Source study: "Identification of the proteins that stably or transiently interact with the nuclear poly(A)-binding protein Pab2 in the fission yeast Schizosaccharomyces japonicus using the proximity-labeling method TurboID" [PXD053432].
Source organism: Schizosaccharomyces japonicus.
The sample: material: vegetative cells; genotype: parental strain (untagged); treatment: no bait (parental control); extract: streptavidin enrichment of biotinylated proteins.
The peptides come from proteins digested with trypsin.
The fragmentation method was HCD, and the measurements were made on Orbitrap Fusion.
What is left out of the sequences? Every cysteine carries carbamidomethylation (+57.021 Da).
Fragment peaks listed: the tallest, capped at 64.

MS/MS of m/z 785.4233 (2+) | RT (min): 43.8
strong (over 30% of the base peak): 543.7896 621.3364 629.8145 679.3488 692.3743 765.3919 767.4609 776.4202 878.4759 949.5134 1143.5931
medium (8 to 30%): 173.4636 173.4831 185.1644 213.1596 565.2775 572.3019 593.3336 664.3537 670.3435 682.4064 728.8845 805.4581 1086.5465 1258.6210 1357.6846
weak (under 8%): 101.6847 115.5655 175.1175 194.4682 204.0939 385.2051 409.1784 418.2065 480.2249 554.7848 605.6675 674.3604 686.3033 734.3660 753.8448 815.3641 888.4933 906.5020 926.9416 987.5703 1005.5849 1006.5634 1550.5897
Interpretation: LVVDGHAITVFNER
P(correct): 0.99
Other possibilities: none
Modifications: none | Share of listed intensity explained: 76% | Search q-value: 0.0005 | Neutral mass: 1568.832 Da | Order not fixed by the main ion series: N12-E13
Ion assignments: 949.51: y8, 878.48: y7, 679.35: y12²⁺, 765.39: y6, 776.42: p-H2O²⁺, 692.37: b7, 629.81: y11²⁺, 621.34: b6, 1143.59: y10, 543.79: y9²⁺, 1258.62: y11, 572.30: y10²⁺, 565.28: y4, 805.46: b8, 1357.68: y12, 213.16: b2, 728.88: y13²⁺, 185.16: a2, 670.34: y12-H2O²⁺, 906.50: b9, 1005.58: b10, 175.12: y1, 888.49: b9-H2O, 418.21: y3, 987.57: b10-H2O, 674.36: b7-H2O